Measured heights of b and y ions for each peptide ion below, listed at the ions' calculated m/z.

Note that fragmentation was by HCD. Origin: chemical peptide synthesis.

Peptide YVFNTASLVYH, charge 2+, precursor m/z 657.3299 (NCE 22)
156.077 8 y1
263.139 82 b2
319.140 12 y2
410.207 14 b3
418.208 10 y3
524.250 8 b4
526.264 33 y9++
531.293 6 y4
575.798 3 y10++
618.325 22 y5
625.298 11 b5
689.362 32 y6
696.335 4 b6
790.409 26 y7
896.451 3 b8
904.452 35 y8
995.520 1 b9
1051.521 100 y9
1150.589 4 y10

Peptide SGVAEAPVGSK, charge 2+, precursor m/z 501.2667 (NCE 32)
145.061 9 b2
147.113 2 y1
234.145 3 y2
244.129 44 b3
291.166 20 y3
315.166 8 b4
379.706 2 y8++
390.235 3 y4
429.240 1 y9++
444.209 2 b5
487.287 55 y5
558.325 48 y6
612.299 3 b7
687.367 44 y7
758.404 100 y8
857.473 4 y9
914.494 1 y10

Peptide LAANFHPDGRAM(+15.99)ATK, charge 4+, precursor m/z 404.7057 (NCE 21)
147.113 2 y1
185.128 12 b2
321.496 3 y9+++
367.182 1 y10+++
375.700 26 y7++
376.198 8 b7++
416.205 2 y11+++
454.219 10 y12+++
477.898 100 y13+++
481.740 21 y9++
501.577 92 y14+++
550.269 12 y10++
623.803 8 y11++
680.825 8 y12++
962.472 1 y9

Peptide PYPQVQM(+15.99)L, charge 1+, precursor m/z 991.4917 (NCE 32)
261.123 20 b2
279.137 24 y2
407.196 21 y3
486.235 27 b4
506.264 12 y4
585.303 27 b5
713.362 14 b6
731.376 100 y6
894.439 9 y7

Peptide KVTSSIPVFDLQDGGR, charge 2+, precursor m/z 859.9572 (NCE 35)
175.119 19 y1
228.171 6 b2
232.140 2 y2
289.162 82 y3
329.218 5 b3
404.189 22 y4
416.250 3 b4
503.282 7 b5
532.247 4 y5
616.366 13 b6
645.331 31 y6
760.358 5 y7
907.427 7 y8
1006.495 4 y9
1103.548 100 y10
1216.632 6 y11
1303.664 5 y12
1390.696 4 y13
1491.744 5 y14

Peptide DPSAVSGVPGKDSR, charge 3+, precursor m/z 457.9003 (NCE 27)
175.119 2 y1
213.087 22 b2
262.151 42 y2
300.119 15 b3
330.177 100 y6++
371.156 9 b4
377.178 4 y3
379.711 3 y7++
408.222 11 y8++
451.738 55 y9++
470.225 7 b5
498.261 2 b11++
501.272 46 y10++
505.273 3 y4
536.791 25 y11++
557.257 2 b6
562.294 11 y5
580.307 47 y12++
614.278 7 b7
628.833 3 y13++
659.347 82 y6
713.346 3 b8
758.416 2 y7
815.437 5 y8
902.469 11 y9
1001.537 1 y10

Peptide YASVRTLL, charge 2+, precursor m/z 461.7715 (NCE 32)
132.102 5 y1
235.108 14 b2
322.140 1 b3
502.335 6 y4
577.309 2 b5
601.403 9 y5
678.357 4 b6
688.435 100 y6
759.472 52 y7
791.441 3 b7

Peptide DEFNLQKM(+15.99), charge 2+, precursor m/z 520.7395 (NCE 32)
166.053 36 y1
245.077 100 b2
294.148 81 y2
325.171 1 y5++
392.145 12 b3
398.705 7 y6++
422.207 29 y3
506.188 10 b4
535.291 37 y4
619.272 11 b5
649.334 45 y5
796.402 40 y6

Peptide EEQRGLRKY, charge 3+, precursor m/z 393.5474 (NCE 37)
182.081 81 y1
310.176 38 y2
318.695 19 y5++
396.746 48 y6++
435.233 95 b7++
460.775 100 y7++
466.277 57 y3
499.281 81 b8++
525.296 67 y8++
636.383 100 y5

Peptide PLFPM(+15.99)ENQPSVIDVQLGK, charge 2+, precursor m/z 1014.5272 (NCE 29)
147.113 9 y1
204.134 21 y2
211.144 56 b2
317.218 32 y3
358.213 25 b3
445.277 22 y4
544.345 22 y5
659.372 19 y6
772.456 13 y7
835.925 100 y15++
909.459 34 y16++
973.445 23 b8
1055.609 64 y10
1297.711 11 y12
1670.842 19 y15

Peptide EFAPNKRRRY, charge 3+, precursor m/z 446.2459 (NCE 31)
182.081 39 y1
277.118 10 b2
446.765 4 y6++
495.291 63 y7++
530.810 100 y8++
578.328 10 b9++
604.344 49 y9++

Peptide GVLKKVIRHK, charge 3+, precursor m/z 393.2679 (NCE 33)
147.113 12 y1
157.097 23 b2
284.172 10 y2
313.223 2 b6++
326.716 6 y5++
390.764 33 y6++
440.273 15 y3
447.816 7 b8++
454.811 37 y7++
511.353 37 y8++
516.345 3 b9++
553.357 39 y4
625.440 5 b6
652.425 100 y5
738.524 6 b7
780.520 99 y6
894.625 7 b8
908.615 4 y7